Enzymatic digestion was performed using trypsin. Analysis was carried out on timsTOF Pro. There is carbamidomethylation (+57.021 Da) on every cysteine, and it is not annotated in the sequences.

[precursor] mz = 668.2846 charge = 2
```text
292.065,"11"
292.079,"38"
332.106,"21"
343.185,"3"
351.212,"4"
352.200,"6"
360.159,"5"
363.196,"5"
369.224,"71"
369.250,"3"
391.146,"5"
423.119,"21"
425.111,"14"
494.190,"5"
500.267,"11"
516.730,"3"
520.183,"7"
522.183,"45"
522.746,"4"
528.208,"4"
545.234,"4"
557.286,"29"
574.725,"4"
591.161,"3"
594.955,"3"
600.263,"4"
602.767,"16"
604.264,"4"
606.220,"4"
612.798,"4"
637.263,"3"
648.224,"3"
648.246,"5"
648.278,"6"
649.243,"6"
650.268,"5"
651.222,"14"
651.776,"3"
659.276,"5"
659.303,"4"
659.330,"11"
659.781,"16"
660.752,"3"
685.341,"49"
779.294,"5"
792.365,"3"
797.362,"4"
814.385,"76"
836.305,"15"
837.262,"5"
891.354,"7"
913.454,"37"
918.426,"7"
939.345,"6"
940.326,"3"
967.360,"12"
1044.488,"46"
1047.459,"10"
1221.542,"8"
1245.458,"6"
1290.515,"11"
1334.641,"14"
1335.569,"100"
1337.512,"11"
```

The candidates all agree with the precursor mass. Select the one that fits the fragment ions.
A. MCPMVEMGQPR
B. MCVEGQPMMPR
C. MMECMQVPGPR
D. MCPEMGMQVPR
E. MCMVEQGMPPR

E

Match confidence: confident, 99%
What each peak is: y3 = 369.224, y4 = 500.267, y5 = 557.286, y6 = 685.341, y7 = 814.385, y8 = 913.454, y9 = 1044.488, y9++ = 522.746, y10++ = 602.767, b2 = 292.079, b3 = 423.119, b4 = 522.183, b5 = 651.222, b6 = 779.294, b7 = 836.305, b8 = 967.360, y3-H2O = 351.212, y3-NH3 = 352.200, y7-NH3 = 797.362, a4 = 494.190, p-H2O++ = 659.276, p-NH3++ = 659.781, p = 1335.569, int. MVE = 360.159, int. CMV = 391.146